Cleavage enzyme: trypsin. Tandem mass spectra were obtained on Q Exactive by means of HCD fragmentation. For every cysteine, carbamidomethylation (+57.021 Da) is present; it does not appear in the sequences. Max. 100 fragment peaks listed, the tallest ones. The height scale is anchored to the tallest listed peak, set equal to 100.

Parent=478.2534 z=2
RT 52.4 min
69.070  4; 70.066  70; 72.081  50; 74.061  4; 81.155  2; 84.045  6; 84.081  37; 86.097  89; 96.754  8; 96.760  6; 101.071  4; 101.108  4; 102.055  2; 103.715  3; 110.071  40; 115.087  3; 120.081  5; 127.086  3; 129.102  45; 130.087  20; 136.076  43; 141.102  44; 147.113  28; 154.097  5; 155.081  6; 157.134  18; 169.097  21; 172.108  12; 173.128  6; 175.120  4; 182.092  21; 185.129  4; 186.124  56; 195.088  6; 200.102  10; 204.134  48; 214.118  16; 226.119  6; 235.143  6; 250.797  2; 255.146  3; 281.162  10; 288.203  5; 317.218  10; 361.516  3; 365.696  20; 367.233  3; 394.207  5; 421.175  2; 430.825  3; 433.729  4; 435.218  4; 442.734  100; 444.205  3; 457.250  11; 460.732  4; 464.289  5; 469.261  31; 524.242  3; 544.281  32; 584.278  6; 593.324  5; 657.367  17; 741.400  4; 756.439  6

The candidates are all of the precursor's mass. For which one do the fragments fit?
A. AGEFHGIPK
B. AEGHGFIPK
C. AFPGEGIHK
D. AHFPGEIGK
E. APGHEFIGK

E = APGHEFIGK.

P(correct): 99%
Peak identities:
442.734 y8++
86.097 L/I immonium
70.066 P immonium
186.124 y2-H2O
204.134 y2
129.102 y1-H2O
141.102 a2
110.071 H immonium
84.081 K-NH3 immonium
147.113 y1
169.097 b2
182.092 b4++
365.696 y6++
130.087 y1-NH3
317.218 y3
195.088 internal-GH
84.045 E-H2O immonium
155.081 internal-PG
226.119 b3
394.207 y7++
593.324 y5
120.081 F immonium
464.289 y4
101.108 K immonium
433.729 y8-H2O++
127.086 internal-PG-CO
102.055 E immonium
Probably mixed in: QAVISGQPR, 2+, precursor 478.27. Ions: y1 175.120, b2 200.102, y4 457.250, y5 544.281, y6 657.367, y7 756.439